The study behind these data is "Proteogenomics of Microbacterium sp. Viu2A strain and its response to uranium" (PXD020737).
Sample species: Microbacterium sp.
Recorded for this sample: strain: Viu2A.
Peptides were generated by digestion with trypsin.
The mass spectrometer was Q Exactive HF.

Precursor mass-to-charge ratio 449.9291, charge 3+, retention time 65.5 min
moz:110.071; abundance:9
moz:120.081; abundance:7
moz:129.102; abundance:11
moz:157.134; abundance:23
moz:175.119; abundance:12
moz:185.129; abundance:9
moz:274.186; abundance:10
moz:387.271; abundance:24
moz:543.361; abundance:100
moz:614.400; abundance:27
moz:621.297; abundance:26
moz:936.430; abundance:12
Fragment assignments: 120.081 imm(F), 157.134 IA-CO internal, 175.119 y1, 185.129 IA internal, 274.186 y2, 387.271 y3, 543.361 y5, 614.400 y6, 621.297 b6
Leading candidate: SSKFGNIAGVIVR
Est. probability: 0.99
Modified residues: none | Chemical formula: C60H102N18O17 | Calculated monoisotopic mass: 1346.7670 Da | Error: -1.2 ppm | Matched intensity: 88% | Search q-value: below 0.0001 | Order not shown by the fragments: S1-N6, G9-V10